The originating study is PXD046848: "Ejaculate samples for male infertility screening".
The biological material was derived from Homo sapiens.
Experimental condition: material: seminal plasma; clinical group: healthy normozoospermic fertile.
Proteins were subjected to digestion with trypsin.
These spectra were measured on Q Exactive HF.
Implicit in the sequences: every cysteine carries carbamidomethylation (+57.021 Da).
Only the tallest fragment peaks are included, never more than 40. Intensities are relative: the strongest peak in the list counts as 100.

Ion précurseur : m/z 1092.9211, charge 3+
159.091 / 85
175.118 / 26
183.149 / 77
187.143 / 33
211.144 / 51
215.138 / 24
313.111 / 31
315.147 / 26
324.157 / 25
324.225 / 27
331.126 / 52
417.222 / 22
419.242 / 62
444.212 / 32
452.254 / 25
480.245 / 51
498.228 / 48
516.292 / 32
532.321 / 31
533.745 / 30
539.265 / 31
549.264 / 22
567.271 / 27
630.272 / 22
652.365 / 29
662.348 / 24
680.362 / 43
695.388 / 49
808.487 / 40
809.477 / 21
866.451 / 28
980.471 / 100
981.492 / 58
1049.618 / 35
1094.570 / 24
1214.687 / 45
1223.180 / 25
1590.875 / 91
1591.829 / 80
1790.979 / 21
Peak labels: y3²⁺ 187.143 | y10 1214.687 | b3 331.126 | b4 444.212 | b6 630.272 | b3-H2O 313.111 | b5-NH3 498.228
Best match: DSQIADILSTSGTVVTITIM(+15.99)PAFIFEHIIK (prob. 60%)
Precursor neutral mass: 3275.741 Da